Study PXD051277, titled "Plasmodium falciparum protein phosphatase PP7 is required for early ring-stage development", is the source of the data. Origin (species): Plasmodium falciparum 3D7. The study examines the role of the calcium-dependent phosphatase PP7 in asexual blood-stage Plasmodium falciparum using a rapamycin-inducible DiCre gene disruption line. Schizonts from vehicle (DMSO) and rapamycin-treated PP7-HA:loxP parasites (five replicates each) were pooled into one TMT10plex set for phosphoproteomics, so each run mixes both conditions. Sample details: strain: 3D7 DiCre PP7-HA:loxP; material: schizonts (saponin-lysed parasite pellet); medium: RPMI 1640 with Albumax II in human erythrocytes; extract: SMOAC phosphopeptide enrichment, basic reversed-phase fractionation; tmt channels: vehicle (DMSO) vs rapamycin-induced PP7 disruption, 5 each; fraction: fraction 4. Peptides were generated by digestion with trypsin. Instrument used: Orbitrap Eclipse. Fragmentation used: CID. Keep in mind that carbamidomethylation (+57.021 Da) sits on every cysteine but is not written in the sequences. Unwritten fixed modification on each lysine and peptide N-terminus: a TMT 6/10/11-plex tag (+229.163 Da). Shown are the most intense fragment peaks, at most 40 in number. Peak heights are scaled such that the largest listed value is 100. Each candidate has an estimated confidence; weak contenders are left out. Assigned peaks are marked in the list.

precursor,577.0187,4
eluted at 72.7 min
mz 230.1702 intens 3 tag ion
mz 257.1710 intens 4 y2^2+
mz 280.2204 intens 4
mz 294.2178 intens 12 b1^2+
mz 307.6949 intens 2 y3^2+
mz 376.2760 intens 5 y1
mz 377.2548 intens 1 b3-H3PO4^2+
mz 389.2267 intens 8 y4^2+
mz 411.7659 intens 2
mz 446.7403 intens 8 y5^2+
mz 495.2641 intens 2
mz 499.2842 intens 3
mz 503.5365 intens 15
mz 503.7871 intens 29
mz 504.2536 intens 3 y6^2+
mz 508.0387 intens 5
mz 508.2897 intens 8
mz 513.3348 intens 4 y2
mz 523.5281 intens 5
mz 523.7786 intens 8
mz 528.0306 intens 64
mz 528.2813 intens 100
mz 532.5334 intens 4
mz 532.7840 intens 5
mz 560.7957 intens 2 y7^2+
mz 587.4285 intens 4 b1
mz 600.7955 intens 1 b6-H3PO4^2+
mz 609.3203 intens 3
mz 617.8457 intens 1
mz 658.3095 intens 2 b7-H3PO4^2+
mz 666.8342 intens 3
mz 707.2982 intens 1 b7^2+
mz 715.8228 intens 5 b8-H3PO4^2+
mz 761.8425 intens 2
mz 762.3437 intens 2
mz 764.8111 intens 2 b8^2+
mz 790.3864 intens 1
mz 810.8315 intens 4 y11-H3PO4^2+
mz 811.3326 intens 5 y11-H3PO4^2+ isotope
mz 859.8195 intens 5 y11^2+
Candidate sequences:
1. KPS(ph)S(ph)S(ph)LDDYTHK: 99%
Formula: C83[13C]12H155N19[15N]3O37P3
Calculated mass: 2304.0450 Da
Precursor error: +0.3 ppm
Share of listed intensity explained: 24%
Backbone bonds with an ion: 8 of 11
Source protein: phosphatidate phosphatase (PF3D7_0303200, O77317)
Neutral mass: 2304.046 Da